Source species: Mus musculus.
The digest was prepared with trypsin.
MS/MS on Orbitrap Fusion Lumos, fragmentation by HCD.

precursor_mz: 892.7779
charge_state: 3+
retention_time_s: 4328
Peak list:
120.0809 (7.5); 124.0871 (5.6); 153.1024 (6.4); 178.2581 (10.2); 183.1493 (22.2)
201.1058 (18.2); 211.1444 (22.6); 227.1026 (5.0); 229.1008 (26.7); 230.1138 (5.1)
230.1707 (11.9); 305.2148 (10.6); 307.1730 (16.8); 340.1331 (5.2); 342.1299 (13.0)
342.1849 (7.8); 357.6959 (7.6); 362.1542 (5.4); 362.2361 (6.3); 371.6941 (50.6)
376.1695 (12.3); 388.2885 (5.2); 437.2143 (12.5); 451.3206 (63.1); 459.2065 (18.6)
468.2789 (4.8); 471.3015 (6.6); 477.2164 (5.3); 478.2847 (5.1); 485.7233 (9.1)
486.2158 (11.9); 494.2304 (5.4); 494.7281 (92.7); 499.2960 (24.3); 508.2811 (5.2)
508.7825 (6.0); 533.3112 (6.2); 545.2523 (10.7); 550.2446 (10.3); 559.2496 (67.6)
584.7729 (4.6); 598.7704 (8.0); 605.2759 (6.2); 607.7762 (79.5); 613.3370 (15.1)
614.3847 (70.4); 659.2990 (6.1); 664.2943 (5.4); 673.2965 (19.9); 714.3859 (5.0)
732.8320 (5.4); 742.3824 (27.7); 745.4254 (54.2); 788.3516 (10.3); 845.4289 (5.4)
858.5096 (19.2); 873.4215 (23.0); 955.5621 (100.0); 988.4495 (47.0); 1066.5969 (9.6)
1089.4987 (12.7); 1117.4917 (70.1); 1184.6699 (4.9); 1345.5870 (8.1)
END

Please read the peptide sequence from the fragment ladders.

The precursor m/z of 892.7779 at charge 3+ translates to a neutral mass of 2675.312 Da.

y ions in order from the C-terminus, measured from water plus a proton (19.018):
y1 451.3206: +432.3028 = K(+304.21)
y2 614.3847: +163.0641 = Y
y3 745.4254: +131.0407 = M
y4 858.5096: +113.0842 = L/I
y5 955.5621: +97.0525 = P
y7 1184.6699: +229.1078 = a gap that could be Q + T
Step from the final y ion to the whole peptide (MH+): 1491.65 = residues left unassigned

b series, read from the N-terminus, beginning at a proton (1.007):
b1 362.2361: +361.2288 = G with the terminal +304.21
b2 499.2960: +137.0599 = H
b3 613.3370: +114.0410 = N
b4 742.3824: +129.0454 = E
b5 873.4215: +131.0391 = M
b6 988.4495: +115.0280 = D
b7 1117.4917: +129.0422 = E
b9 1345.5870: +228.0953 = a gap that could be D + L/I, or E + V, or M + P, or N + N

Joining the ladders at b 1345.5870 and y 1184.6699: 147.07 = F

The steps fix (+304.21)-GHNEMDE[228.0953 Da]F[229.1078 Da]PLMYK(+304.21), where a mass stands for residues that they leave open. I and L are not distinguished.

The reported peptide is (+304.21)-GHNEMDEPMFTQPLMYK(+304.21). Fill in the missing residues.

The gap of 228.0953 is PM, calculated 228.093.
The gap of 229.1078 is TQ, calculated 229.106.
Whole peptide: calculated 2675.304 Da, measured 2675.312.

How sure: 99%
Peaks accounted for:
- y1, 451.3206
- y2, 614.3847
- y3, 745.4254
- y4, 858.5096
- y5, 955.5621
- y5(2+), 478.2847
- y7, 1184.6699
- b1, 362.2361
- b2, 499.2960
- b3, 613.3370
- b3(2+), 307.1730
- b4, 742.3824
- b4(2+), 371.6941
- b5, 873.4215
- b5(2+), 437.2143
- b6, 988.4495
- b6(2+), 494.7281
- b7, 1117.4917
- b7(2+), 559.2496
- b8(2+), 607.7762
- b9, 1345.5870
- b9(2+), 673.2965
- y6-NH3, 1066.5969
- b6-H2O(2+), 485.7233
- b6-NH3(2+), 486.2158
- b7-H2O(2+), 550.2446
- b8-H2O(2+), 598.7704
- b9-H2O(2+), 664.2943
- b11-H2O(2+), 788.3516
- a2, 471.3015
- a4, 714.3859
- a5, 845.4289
- a7, 1089.4987
- internal PL-CO, 183.1493
- internal PM-CO, 201.1058
- internal PL, 211.1444
- internal EP, 227.1026
- internal PM, 229.1008
- internal TQ, 230.1138
- internal DEP, 342.1299
- internal PLM, 342.1849
- internal PMF, 376.1695
- internal PMFT, 477.2164
- internal PMFTQ, 605.2759
- imm. F, 120.0809
- intact tag, 305.2148